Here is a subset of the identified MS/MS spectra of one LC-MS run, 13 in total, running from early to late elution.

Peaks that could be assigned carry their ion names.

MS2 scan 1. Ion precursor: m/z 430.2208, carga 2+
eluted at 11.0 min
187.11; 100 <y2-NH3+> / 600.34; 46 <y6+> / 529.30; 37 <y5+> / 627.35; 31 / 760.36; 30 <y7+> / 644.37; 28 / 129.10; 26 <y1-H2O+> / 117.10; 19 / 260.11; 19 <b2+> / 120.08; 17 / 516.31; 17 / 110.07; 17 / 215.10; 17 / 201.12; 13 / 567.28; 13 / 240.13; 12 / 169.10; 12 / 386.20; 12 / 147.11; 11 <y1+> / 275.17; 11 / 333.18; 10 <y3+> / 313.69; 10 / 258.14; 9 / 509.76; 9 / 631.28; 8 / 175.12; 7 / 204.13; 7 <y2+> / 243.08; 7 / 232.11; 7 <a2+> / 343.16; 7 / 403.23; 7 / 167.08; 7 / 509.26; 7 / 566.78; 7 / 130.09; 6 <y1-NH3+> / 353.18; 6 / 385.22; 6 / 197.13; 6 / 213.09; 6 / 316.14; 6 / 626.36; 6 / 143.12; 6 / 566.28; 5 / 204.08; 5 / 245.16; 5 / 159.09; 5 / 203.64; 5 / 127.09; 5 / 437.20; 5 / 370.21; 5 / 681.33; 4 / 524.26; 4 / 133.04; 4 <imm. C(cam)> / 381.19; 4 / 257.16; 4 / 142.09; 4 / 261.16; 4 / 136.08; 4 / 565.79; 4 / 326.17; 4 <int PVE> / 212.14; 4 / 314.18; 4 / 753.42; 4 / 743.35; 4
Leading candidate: VC(+57.02)APVEGK
Probability: 0.99

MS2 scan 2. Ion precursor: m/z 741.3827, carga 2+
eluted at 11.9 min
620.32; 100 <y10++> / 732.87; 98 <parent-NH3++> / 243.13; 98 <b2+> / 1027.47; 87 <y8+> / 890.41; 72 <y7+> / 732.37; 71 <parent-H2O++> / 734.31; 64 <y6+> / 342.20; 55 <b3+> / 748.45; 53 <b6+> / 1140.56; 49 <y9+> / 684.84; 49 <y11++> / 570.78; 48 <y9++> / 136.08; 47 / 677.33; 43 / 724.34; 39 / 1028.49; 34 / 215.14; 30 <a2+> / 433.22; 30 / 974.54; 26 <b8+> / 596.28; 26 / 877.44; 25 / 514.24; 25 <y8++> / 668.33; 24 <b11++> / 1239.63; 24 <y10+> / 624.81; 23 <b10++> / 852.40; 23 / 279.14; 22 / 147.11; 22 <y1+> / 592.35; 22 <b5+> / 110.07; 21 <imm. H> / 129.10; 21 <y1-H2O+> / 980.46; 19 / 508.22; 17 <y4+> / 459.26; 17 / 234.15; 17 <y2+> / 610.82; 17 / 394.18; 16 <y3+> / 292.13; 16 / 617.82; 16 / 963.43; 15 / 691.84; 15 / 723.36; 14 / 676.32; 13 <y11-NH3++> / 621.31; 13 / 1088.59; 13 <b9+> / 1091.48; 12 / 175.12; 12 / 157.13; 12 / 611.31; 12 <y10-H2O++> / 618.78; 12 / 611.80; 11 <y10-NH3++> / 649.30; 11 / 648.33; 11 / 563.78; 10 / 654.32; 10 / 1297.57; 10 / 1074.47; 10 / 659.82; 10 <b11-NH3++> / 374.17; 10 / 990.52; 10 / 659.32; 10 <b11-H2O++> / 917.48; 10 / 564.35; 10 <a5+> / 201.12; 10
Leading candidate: IEVLHRPENC(+57.02)SK
Probability: 0.99

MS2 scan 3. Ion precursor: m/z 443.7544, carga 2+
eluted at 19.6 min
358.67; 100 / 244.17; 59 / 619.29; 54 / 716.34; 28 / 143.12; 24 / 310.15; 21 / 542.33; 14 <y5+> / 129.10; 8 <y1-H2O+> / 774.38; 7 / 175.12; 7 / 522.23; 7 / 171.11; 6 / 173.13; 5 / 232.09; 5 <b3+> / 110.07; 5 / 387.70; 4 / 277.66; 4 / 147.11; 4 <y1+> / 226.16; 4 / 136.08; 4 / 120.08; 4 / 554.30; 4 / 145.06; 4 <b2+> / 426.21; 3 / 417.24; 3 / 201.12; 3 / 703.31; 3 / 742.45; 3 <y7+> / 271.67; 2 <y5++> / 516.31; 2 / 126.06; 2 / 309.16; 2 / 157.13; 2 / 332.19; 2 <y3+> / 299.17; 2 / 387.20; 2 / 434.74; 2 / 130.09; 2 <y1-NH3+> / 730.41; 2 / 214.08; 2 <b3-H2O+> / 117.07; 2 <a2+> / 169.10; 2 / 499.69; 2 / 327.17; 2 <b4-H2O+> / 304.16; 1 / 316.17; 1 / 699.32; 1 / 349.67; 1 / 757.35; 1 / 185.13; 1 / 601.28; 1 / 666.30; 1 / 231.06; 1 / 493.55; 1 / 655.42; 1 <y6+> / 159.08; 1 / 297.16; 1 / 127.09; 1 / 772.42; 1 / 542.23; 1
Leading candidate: SGSLPLGQK
Probability: 0.90

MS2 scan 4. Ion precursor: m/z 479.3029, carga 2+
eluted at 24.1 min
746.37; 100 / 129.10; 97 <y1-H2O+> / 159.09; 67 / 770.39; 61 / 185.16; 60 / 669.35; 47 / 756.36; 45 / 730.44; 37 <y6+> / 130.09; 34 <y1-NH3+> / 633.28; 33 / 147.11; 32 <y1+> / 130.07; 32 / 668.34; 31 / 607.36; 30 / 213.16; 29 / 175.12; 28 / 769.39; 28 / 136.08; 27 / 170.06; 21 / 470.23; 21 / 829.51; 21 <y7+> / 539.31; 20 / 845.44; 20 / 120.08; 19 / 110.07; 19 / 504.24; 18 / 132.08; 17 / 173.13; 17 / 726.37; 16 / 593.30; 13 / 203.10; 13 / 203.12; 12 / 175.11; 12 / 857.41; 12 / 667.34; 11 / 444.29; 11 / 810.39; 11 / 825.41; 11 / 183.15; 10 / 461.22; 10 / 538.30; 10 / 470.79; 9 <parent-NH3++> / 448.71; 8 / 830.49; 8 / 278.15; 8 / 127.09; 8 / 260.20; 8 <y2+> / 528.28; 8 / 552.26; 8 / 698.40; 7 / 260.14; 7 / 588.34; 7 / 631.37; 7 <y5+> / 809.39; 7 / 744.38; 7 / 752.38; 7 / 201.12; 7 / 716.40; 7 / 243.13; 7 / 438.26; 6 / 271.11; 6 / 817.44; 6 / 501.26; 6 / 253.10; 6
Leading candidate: KVVEELLK
Probability: 0.90
Probable co-eluting peptide: LVIEEAER, charge 2, m/z 479.77; its peaks: 175.12 (y1+), 213.16 (b2+), 504.24 (y4+), 633.28 (y5+), 746.37 (y6+), 845.44 (y7+)

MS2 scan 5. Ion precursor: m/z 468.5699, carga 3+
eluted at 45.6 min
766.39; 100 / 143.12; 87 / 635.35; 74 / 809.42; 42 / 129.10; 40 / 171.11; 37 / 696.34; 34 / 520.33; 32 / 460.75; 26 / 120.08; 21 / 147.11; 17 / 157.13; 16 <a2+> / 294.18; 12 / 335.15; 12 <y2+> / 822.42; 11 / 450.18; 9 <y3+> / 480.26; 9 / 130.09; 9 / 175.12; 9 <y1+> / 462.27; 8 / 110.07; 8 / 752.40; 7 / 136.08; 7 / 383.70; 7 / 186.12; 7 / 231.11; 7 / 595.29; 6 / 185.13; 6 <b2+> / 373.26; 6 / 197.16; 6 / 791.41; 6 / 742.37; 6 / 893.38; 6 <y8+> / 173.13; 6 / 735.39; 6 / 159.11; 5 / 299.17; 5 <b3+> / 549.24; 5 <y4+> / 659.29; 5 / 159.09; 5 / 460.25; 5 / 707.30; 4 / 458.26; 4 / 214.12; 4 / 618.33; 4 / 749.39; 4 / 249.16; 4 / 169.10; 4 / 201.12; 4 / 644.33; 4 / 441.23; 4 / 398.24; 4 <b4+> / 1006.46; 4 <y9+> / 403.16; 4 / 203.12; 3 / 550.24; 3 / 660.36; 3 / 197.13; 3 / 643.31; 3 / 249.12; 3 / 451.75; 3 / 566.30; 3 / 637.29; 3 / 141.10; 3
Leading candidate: AINVLGEASVDC(+57.02)R
Probability: 0.90
Probable co-eluting peptide: KLTDWFK, charge 2, m/z 469.26; its peaks: 147.11 (y1+), 294.18 (y2+), 458.26 (b4+), 480.26 (y3+), 595.29 (y4+), 696.34 (y5+), 791.41 (b6+), 809.42 (y6+)

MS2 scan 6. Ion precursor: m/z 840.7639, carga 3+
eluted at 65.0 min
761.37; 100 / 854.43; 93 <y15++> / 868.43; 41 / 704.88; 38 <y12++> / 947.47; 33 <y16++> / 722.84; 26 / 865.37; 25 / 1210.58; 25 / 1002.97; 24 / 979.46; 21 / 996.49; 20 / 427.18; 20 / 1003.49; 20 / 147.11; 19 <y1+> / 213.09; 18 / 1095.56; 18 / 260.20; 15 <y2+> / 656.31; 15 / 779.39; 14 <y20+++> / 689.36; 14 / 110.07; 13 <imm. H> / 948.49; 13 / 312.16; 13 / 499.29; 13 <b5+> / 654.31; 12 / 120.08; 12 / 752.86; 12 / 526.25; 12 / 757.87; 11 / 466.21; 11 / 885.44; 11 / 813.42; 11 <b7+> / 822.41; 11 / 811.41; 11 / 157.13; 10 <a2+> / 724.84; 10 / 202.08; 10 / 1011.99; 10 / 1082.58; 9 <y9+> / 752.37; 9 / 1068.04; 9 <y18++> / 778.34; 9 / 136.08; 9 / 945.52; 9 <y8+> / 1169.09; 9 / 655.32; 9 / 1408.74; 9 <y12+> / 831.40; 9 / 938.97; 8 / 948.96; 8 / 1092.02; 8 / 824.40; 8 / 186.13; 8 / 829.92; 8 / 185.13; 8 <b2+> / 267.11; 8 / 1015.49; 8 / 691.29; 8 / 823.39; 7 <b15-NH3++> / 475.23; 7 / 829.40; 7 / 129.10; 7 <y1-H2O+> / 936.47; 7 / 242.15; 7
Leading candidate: LASNLQWPSDPTQHSELQVEIK
Probability: 0.90

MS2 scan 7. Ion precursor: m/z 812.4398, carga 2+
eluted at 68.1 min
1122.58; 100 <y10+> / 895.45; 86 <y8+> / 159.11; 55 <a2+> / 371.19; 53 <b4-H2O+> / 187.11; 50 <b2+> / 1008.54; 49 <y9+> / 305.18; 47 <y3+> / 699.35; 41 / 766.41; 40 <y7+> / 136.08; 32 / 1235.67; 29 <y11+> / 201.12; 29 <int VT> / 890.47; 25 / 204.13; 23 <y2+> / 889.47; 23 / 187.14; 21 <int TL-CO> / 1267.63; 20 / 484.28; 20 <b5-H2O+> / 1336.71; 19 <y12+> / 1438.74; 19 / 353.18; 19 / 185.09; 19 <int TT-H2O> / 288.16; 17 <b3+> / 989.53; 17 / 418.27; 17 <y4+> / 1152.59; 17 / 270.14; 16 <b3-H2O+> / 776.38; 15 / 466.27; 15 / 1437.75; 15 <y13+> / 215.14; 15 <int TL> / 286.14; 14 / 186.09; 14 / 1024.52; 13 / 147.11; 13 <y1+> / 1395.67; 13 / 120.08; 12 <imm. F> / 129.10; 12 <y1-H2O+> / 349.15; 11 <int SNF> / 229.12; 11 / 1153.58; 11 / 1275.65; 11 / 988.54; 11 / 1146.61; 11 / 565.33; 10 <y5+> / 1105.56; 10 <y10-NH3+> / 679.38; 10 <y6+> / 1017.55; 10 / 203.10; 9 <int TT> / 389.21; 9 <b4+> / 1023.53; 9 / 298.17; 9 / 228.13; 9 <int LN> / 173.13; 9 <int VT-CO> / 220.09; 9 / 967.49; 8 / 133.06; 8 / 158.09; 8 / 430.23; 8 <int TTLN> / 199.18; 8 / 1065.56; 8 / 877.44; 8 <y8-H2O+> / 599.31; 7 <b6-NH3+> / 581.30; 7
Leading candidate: SVTTLNIESNFITGK
Probability: 0.90

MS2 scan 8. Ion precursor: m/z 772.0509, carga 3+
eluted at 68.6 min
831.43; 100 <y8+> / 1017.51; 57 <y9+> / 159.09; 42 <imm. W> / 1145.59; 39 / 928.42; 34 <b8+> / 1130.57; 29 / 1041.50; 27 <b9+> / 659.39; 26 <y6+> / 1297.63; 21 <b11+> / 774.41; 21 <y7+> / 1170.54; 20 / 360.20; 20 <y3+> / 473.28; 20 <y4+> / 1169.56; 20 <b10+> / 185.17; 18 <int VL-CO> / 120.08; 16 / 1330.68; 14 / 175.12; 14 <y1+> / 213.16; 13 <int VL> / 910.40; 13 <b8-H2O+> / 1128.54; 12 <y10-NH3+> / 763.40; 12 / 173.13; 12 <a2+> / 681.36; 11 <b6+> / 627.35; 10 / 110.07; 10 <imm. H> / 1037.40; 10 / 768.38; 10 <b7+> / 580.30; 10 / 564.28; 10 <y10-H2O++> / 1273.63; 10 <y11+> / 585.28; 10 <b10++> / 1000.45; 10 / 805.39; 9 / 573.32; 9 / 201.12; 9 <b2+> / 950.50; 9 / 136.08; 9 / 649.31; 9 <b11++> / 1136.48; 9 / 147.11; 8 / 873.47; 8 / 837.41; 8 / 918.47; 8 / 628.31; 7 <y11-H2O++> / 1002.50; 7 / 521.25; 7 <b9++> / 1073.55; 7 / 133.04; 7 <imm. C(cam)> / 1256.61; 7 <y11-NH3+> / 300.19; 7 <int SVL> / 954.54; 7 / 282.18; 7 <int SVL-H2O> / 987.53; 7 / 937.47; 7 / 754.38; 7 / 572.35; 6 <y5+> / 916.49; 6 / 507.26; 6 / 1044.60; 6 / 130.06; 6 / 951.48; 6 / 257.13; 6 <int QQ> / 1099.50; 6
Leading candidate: VTEHLTSC(+57.02)IQQWGDSVLGQR
Probability: 0.99

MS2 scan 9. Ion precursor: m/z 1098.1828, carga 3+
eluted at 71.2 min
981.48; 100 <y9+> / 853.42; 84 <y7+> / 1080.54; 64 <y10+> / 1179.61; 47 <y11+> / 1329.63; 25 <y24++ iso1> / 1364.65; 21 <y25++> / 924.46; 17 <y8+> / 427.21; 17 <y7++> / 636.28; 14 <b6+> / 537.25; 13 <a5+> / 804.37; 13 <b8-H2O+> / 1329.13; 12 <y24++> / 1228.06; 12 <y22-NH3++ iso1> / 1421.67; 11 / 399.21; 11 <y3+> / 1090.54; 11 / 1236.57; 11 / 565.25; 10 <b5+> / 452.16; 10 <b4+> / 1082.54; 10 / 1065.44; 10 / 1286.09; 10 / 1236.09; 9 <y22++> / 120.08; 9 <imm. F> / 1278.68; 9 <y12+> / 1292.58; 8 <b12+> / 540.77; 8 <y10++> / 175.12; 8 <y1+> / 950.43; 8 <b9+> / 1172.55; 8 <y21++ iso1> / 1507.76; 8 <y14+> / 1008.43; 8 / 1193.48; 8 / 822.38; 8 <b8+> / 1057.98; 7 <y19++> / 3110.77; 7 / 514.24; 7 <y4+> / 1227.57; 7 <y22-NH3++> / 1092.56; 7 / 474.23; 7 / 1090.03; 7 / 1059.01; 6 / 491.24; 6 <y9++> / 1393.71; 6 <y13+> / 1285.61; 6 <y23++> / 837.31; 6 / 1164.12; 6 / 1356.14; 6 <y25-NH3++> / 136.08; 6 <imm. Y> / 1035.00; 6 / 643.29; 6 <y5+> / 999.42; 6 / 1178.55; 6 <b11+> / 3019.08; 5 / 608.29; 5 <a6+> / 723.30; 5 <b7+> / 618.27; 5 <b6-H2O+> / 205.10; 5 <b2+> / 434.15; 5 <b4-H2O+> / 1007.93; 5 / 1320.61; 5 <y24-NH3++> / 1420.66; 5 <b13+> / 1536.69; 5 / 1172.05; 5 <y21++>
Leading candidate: FGSC(+57.02)IASVQDLNQDSYNDVVVGAPLEDSHR
Probability: 0.99

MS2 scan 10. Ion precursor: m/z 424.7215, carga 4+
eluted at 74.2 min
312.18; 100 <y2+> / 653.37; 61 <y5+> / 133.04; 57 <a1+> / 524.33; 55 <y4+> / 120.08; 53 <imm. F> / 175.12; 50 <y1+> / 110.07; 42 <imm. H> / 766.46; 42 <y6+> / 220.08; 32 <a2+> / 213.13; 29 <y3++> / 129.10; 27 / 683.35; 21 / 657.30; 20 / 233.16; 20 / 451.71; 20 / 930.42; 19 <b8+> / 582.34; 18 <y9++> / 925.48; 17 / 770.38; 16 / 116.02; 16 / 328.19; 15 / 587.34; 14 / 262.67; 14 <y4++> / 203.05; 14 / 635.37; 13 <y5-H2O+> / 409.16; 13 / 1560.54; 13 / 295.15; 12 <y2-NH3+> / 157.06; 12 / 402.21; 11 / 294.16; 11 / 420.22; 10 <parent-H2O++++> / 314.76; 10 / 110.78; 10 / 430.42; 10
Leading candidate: C(+57.02)SGVEHFILEVIHR
Probability: 0.99

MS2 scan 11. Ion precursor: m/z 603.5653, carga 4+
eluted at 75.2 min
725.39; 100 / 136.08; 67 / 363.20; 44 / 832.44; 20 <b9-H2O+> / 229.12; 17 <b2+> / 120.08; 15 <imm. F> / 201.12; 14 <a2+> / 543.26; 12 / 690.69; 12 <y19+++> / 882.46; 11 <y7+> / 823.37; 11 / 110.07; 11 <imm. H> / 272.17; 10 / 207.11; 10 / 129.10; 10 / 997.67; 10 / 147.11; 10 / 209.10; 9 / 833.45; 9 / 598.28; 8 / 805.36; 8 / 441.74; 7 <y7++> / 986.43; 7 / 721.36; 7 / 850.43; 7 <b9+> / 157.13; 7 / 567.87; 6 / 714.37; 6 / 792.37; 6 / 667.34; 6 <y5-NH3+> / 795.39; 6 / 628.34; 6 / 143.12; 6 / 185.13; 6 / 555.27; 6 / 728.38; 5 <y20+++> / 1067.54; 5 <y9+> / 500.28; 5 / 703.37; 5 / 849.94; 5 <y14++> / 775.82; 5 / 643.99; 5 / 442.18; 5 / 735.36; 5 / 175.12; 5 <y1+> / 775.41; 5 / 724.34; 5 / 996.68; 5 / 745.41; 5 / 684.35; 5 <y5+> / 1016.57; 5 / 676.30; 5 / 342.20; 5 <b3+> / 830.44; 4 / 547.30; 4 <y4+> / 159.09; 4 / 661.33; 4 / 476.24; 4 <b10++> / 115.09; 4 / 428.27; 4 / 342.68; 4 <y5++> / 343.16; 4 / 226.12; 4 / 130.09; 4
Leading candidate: LDLAASAAHTFFVANPTHLQMR
Probability: 0.90

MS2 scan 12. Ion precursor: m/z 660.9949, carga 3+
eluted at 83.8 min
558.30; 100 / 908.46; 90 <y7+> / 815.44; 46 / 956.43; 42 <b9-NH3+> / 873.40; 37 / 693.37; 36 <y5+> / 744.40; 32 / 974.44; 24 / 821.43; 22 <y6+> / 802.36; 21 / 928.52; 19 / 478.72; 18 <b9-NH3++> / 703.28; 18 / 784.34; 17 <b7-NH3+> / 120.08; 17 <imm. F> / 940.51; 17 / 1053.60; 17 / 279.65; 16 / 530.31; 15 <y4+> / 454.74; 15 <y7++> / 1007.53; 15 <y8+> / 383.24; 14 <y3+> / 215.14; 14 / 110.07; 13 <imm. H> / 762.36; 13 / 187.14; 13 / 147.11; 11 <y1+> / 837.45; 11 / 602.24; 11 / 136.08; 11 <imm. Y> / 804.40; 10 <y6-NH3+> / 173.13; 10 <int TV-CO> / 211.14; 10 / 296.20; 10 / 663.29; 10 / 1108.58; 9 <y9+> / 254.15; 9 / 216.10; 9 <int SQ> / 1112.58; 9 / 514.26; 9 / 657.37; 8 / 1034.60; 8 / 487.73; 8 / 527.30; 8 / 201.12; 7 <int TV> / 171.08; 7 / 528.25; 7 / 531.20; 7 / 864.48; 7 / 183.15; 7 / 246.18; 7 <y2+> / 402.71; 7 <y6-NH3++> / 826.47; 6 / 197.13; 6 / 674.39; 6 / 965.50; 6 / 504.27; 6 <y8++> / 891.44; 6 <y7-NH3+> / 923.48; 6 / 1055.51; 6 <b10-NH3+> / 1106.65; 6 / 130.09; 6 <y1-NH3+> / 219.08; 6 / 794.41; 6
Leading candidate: NMFHATVATVSQYFHVK as its M+1 isotope
Probability: 0.90
Probable co-eluting peptide: ITVAALDAANLLASVPASQR, charge 3, m/z 661.04; its peaks: 215.14 (b2+), 558.30 (y5+), 657.37 (y6+), 744.40 (y7+), 815.44 (y8+), 826.47 (b9+), 928.52 (y9+), 940.51 (b10+), 1053.60 (b11+)

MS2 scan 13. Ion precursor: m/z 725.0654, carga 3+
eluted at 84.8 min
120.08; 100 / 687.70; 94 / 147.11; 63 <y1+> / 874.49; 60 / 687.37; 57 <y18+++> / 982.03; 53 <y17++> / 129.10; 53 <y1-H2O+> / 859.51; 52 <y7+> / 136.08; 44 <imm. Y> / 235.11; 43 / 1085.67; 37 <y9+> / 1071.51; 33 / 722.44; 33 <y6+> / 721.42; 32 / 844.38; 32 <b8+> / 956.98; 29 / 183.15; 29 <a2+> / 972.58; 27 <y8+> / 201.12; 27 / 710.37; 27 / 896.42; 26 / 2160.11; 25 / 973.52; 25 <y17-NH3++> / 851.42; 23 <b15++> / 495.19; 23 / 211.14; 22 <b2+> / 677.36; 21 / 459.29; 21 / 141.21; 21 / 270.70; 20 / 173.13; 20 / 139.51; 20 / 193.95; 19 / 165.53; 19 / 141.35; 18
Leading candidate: IPSEMATNLMILHSYILVK
Probability: 0.90

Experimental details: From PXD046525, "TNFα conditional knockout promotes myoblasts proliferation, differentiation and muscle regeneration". The sample under study is from Mus musculus. Protease used: trypsin. MS/MS on Orbitrap Exploris 480, fragmentation by HCD.